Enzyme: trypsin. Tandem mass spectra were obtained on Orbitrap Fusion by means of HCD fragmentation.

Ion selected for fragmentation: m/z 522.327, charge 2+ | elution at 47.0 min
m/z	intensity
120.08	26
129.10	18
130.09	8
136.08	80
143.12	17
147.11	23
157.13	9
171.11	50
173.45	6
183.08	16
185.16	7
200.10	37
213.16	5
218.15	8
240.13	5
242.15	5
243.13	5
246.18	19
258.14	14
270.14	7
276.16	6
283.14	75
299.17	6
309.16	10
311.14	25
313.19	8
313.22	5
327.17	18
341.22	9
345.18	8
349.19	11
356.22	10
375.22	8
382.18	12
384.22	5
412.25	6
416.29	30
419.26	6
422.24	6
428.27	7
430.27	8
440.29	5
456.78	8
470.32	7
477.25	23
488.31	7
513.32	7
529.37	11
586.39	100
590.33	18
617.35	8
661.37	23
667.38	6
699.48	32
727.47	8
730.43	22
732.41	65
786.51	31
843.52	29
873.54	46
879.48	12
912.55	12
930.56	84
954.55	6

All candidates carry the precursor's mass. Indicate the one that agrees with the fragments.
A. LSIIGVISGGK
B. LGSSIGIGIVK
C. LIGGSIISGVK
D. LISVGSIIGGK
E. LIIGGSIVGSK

The peptide is LGSSIGIGIVK (B). Count the b and y ions that match: 5 for A, 12 for B, 4 for C, 3 for D and 2 for E.

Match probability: 0.99
Ion assignments: 129.10 y1-H2O; 130.09 y1-NH3; 143.12 a2; 147.11 y1; 171.11 b2; 185.16 int. IV-CO; 213.16 int. IV; 240.13 b3-H2O; 246.18 y2; 258.14 b3; 327.17 b4-H2O; 341.22 int. IGIG; 345.18 b4; 416.29 y4; 428.27 y9-H2O++; 456.78 y10-H2O++; 513.32 p-H2O++; 529.37 y5; 586.39 y6; 667.38 b8-H2O; 699.48 y7; 786.51 y8; 873.54 y9; 912.55 y10-H2O; 930.56 y10
Looks chimeric with: AQILEIVEK [z=2] - 200.10 b2; 276.16 y2; 313.19 b3; 375.22 y3; 488.31 y4; 617.35 y5; 730.43 y6; 843.52 y7